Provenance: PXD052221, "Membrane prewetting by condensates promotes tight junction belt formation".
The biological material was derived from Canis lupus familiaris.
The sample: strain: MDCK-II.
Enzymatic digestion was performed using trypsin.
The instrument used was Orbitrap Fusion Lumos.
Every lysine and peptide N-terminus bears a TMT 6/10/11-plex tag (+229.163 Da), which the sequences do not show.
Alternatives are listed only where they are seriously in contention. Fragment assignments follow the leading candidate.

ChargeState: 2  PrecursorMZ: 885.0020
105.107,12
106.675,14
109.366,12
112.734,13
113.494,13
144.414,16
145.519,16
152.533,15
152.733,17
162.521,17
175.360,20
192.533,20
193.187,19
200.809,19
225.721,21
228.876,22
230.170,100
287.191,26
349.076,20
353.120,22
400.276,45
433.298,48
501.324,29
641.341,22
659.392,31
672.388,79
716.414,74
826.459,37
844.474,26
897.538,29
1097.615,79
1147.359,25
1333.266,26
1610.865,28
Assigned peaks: 230.170 (whole tag), 287.191 (b1), 400.276 (b2), 433.298 (y2), 501.324 (b3), 659.392 (y4), 672.388 (b5), 716.414 (y5), 826.459 (b7), 844.474 (y6), 1097.615 (y9)
Peptide matches:
1. GLTGNPGVQGPEGK, probability 99%
Modified residues: only the fixed ones | Precursor error: +0.5 ppm | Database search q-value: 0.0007 | Neutral mass: 1767.989 Da